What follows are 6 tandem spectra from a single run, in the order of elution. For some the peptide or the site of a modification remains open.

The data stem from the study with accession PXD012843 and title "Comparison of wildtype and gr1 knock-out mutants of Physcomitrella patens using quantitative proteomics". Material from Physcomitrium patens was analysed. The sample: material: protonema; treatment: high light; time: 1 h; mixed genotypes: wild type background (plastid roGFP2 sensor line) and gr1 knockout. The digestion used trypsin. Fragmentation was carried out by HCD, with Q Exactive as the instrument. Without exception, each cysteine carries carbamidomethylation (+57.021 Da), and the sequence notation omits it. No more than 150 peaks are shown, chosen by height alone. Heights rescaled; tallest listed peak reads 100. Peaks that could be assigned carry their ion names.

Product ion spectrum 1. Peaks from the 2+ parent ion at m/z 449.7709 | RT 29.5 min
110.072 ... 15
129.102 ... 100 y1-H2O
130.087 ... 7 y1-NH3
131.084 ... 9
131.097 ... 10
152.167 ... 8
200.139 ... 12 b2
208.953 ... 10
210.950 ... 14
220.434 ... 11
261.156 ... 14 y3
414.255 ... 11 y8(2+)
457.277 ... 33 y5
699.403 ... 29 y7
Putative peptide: AKLEPVGGK, highly likely, 90%
Theoretical neutral mass: 897.5284 Da | Intensity explained: 73% | Taxon: Physcomitrium patens | Measured neutral mass: 897.527 Da

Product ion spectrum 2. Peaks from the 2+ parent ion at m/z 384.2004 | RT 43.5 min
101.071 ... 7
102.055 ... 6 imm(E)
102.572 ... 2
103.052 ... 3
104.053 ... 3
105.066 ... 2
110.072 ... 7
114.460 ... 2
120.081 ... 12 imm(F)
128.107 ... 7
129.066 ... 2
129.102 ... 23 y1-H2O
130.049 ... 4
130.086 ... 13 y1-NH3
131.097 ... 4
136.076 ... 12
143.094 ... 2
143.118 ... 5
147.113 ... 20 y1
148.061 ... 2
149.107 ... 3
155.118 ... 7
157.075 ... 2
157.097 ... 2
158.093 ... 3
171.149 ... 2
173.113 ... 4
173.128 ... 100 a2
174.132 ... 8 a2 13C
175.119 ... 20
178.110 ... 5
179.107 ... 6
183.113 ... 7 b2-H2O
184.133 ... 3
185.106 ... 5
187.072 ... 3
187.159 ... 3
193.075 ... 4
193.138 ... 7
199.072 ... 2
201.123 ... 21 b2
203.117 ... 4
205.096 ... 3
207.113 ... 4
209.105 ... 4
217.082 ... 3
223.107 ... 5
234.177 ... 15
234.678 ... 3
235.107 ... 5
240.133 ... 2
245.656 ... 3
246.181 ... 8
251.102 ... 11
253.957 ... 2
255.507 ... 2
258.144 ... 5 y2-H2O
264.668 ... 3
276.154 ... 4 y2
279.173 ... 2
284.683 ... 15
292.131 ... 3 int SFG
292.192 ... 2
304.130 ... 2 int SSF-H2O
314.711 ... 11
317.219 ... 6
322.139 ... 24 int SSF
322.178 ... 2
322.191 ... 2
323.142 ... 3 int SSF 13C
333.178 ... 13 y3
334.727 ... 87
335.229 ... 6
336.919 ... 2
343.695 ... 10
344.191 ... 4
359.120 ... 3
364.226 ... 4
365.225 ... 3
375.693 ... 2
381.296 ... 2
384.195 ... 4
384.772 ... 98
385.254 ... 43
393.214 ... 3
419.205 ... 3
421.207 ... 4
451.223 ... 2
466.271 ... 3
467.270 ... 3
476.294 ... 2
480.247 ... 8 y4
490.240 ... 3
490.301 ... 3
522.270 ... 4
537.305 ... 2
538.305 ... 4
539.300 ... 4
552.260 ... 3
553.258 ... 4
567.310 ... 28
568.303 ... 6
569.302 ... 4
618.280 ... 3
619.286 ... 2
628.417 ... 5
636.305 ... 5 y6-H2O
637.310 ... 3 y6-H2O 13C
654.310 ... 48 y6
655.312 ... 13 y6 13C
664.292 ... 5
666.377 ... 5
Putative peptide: LSSFGEK, highly likely, 95%
Theoretical neutral mass: 766.3861 Da | Intensity explained: 35% | Measured neutral mass: 766.386 Da

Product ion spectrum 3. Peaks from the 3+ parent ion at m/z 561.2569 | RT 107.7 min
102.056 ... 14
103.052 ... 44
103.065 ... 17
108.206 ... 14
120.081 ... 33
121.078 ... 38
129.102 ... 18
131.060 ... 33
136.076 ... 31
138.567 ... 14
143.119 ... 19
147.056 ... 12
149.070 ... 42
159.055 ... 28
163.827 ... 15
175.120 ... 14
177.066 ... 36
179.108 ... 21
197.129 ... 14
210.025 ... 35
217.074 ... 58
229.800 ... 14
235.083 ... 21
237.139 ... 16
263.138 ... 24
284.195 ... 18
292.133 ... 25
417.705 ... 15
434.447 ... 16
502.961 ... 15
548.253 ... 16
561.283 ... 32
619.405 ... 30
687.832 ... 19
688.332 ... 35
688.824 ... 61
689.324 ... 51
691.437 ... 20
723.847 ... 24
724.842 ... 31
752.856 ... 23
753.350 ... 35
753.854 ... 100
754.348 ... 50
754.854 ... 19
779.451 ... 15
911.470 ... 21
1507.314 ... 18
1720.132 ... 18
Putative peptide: no peptide assigned
Measured neutral mass: 1680.749 Da

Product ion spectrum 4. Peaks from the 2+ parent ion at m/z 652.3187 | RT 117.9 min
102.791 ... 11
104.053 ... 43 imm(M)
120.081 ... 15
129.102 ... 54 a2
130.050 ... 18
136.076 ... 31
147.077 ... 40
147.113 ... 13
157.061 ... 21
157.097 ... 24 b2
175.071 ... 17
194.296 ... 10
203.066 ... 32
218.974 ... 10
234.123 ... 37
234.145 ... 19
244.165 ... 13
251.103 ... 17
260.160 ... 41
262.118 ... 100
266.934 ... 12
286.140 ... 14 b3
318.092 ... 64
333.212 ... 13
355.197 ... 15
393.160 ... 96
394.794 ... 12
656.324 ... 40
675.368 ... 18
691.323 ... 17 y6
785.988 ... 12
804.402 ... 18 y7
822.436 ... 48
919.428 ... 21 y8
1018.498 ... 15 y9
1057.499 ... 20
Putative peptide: GVEVDLSSNMPR, highly likely, 90%
Theoretical neutral mass: 1302.6238 Da | Intensity explained: 21% | Taxon: Physcomitrium patens | Measured neutral mass: 1302.623 Da

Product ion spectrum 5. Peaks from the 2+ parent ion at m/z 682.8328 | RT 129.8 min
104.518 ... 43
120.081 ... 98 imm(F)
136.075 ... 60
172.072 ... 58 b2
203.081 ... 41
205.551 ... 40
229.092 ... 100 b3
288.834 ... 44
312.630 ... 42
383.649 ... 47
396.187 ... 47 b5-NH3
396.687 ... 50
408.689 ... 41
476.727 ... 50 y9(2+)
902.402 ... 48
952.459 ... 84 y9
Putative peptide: NGGLAPGGFNFDAK, about even, 55%
Measured neutral mass: 1363.651 Da

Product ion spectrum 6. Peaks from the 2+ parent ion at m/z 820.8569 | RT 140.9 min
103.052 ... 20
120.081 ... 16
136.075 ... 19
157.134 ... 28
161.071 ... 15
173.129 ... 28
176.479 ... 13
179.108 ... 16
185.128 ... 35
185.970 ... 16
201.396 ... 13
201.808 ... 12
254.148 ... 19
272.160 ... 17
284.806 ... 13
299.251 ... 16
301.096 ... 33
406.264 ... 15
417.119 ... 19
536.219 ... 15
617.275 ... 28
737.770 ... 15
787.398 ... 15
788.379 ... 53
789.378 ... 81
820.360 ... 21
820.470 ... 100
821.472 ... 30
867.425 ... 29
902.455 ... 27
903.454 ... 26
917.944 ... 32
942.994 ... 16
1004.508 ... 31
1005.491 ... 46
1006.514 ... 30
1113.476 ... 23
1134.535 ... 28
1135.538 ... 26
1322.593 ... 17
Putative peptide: none found
Measured neutral mass: 1639.699 Da